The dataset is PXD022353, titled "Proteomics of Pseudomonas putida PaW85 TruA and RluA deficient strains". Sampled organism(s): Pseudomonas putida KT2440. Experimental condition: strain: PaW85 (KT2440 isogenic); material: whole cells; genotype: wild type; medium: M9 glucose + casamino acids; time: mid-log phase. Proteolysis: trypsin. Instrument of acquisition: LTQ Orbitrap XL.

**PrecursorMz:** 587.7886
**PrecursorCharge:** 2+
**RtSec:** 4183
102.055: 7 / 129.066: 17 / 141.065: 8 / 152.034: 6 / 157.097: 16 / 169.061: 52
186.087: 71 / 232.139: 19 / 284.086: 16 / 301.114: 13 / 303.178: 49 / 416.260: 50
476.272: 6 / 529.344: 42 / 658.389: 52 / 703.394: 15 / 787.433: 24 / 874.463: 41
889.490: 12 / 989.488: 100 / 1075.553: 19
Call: GQDSEEIIAGR - almost certain
Chemical formula: C47H79N15O20; Mass error: +0.1 ppm; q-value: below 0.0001; From protein: Guanylate kinase (gmk, Q88C87); Residues: 139-149; Taxon: Pseudomonas putida; Precursor neutral mass: 1173.563 Da
Assigned peaks: 102.055 E immonium, 129.066 int(AG), 169.061 b2-NH3, 186.087 b2, 232.139 y2, 284.086 b3-NH3, 301.114 b3, 303.178 y3, 416.260 y4, 529.344 y5, 658.389 y6, 787.433 y7, 874.463 y8, 989.488 y9